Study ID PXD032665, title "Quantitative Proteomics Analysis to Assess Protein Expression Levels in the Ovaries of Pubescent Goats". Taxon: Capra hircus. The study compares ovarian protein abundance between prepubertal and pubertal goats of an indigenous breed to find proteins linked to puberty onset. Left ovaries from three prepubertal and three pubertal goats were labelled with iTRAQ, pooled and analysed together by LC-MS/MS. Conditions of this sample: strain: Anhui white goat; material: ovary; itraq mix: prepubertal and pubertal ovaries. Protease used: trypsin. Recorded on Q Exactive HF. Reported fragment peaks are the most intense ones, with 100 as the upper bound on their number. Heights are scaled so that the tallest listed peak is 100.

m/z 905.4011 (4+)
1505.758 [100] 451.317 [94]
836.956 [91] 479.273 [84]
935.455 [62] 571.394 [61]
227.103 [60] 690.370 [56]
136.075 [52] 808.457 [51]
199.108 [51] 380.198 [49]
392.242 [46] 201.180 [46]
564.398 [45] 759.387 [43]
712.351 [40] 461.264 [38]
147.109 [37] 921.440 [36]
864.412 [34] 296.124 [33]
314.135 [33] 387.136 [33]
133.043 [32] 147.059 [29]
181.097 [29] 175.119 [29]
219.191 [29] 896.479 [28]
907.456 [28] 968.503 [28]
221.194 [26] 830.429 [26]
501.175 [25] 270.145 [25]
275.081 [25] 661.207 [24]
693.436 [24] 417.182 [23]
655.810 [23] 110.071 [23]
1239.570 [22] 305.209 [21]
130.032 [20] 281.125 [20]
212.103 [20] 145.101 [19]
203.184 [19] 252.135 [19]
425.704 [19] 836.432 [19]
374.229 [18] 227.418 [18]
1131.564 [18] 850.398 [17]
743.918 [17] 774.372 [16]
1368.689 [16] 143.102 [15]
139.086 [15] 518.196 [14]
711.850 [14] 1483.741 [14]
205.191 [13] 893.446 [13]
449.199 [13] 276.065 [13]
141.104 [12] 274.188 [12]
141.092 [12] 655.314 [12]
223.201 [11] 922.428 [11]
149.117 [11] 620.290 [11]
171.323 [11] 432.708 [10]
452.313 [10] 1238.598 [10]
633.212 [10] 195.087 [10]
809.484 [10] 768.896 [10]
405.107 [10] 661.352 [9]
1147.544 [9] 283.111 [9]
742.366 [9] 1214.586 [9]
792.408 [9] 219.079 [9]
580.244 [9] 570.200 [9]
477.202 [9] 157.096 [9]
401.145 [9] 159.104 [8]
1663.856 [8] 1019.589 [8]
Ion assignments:
mz,ion
451.317,y_1
564.398,y_2
693.436,y_3
808.457,y_4
968.503,y_5
1131.564,y_6
774.372,y_10^2
392.242,b_1
479.273,b_2
690.370,b_4
864.412,b_5
935.455,b_6
274.188,y_2-NH3^2
1483.741,y_10-CH4SO
742.366,y_10-CH4SO^2
461.264,b_2-H2O
907.456,a_6
252.135,int(PTA-H2O)
270.145,int(PTA)
296.124,int(PES-H2O)
314.135,int(PES)
405.107,int(C(cam)DE)
449.199,int(SYPT)
501.175,int(PEC(cam)N)
580.244,int(PTAM(ox)Y)
661.207,int(PEC(cam)NC(cam))
133.043,C(cam) immonium
136.075,Y immonium
305.209,intact tag
Sequences that fit: {"(itraq8)-SSPNC(pam)APEC(cam)NC(cam)PESYPTAM(ox)YC(cam)DELK(itraq8)": 0.55, "(itraq8)-SSPNC(pam)APEC(cam)NC(cam)PESYP(ox)TAMYC(cam)DELK(itraq8)": 0.25}
The peaks do not settle the modification site.